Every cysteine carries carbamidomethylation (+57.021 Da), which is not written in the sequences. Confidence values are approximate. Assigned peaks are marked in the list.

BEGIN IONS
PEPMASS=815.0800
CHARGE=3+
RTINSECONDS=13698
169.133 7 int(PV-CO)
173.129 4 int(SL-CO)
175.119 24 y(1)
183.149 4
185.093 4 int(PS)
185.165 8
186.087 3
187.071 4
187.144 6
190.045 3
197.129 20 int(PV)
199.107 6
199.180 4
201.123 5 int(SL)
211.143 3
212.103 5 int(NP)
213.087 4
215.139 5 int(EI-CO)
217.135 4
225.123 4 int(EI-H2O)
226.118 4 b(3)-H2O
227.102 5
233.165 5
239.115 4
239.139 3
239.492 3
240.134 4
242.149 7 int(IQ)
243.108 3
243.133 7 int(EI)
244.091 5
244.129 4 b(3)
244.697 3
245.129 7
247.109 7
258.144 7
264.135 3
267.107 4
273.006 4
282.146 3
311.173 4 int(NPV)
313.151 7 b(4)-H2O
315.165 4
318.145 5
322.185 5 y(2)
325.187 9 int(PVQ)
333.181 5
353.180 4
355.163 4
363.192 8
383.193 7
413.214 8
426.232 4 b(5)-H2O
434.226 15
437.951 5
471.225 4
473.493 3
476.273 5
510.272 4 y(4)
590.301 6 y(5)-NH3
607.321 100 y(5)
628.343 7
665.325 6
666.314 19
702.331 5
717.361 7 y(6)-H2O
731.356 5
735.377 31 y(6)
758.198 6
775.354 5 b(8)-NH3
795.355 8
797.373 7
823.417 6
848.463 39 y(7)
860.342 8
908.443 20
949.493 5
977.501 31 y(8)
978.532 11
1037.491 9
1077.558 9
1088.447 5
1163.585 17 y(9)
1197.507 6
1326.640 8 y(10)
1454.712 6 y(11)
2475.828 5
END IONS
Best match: SGVSLFSNPVQYWEIQPSTFR with an M+1 precursor
Confidence in the match: 85%
Modifications: none | Share of listed intensity explained: 53% | Protein: Decorin (DCN, P07585) | Residues: 325-345 | Taxon: Homo sapiens | Neutral mass: 2442.218 Da (M+1 peak) | Residues whose order the peaks leave open: S1-V3, S4-V10, S18-T19

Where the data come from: The sample was sourced from Homo sapiens. Method used for fragmentation: HCD.